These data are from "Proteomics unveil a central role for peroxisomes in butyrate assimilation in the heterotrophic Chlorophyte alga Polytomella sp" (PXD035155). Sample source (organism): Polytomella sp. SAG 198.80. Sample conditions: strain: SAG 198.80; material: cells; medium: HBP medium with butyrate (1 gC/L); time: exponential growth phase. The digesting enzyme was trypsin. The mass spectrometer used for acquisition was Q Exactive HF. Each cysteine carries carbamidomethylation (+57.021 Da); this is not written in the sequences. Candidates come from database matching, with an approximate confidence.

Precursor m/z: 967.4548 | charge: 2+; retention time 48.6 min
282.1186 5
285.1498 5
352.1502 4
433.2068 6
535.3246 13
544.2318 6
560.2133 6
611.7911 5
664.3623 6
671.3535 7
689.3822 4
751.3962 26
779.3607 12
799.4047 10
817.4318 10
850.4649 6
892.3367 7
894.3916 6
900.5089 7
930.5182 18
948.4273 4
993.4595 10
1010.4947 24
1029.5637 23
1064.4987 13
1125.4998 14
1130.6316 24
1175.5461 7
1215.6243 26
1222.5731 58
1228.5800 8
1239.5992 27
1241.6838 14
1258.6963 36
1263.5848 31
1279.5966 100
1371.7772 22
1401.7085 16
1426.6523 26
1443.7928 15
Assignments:
ion	m/z
y4+	535.3246
y5+	664.3623
y6+	751.3962
y7+	850.4649
y8+	1010.4947
y10+	1222.5731
y10++	611.7911
y11+	1279.5966
y12+	1426.6523
y8-NH3+	993.4595
internal SYT	352.1502
Candidate: GVSYTFGPDCVSEFLQK (99%)
Mods: only the fixed ones | Elemental formula: C87H128N20O28S | Precursor mass error: +1.2 ppm | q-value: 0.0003 | Observed mass: 1932.895 Da | Stretches of unproven order: G1-T5, P8-D9, F14-K17